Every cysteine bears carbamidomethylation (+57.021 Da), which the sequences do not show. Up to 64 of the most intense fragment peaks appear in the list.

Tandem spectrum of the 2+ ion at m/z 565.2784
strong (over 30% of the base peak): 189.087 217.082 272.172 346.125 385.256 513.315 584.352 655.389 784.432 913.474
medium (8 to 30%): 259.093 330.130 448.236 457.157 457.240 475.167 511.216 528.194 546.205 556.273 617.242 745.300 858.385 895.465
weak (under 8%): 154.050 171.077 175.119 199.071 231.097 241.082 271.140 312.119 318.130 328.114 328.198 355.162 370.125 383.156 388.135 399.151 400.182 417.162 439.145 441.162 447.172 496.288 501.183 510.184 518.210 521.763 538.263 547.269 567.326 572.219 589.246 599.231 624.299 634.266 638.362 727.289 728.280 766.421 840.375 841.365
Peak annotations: 175.119 [y1] | 272.172 [y2] | 385.256 [y3] | 513.315 [y4] | 584.352 [y5] | 655.389 [y6] | 328.198 [y6++] | 784.432 [y7] | 913.474 [y8] | 457.240 [y8++] | 521.763 [y9++] | 217.082 [b2] | 346.125 [b3] | 475.167 [b4] | 546.205 [b5] | 617.242 [b6] | 745.300 [b7] | 858.385 [b8] | 496.288 [y4-NH3] | 567.326 [y5-NH3] | 638.362 [y6-NH3] | 766.421 [y7-H2O] | 895.465 [y8-H2O] | 448.236 [y8-H2O++] | 199.071 [b2-H2O] | 328.114 [b3-H2O] | 457.157 [b4-H2O] | 528.194 [b5-H2O] | 599.231 [b6-H2O] | 727.289 [b7-H2O] | 728.280 [b7-NH3] | 840.375 [b8-H2O] | 841.365 [b8-NH3] | 189.087 [a2] | 318.130 [a3] | 447.172 [a4] | 518.210 [a5] | 589.246 [a6] | 556.273 [parent-H2O++] | 231.097 [int(EE-CO)] | 241.082 [int(EE-H2O)] | 259.093 [int(EE)] | 271.140 [int(AAQ)] | 312.119 [int(EEA-H2O)] | 330.130 [int(EEA)] | 370.125 [int(EEE-H2O)] | 388.135 [int(EEE)] | 400.182 [int(EAAQ)]
Assignment: SEEEAAQIPR (0.99)
Modified residues: none | Formula: C46H76N14O19 | Monoisotopic mass: 1128.5411 Da | Intensity explained: 94% | Cleavages seen: 9 of 9 | Precursor neutral mass: 1128.542 Da | Order not fixed by the main ion series: none

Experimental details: Experimental condition: run type: standard. Peptides were fragmented with HCD. Origin: chemical peptide synthesis.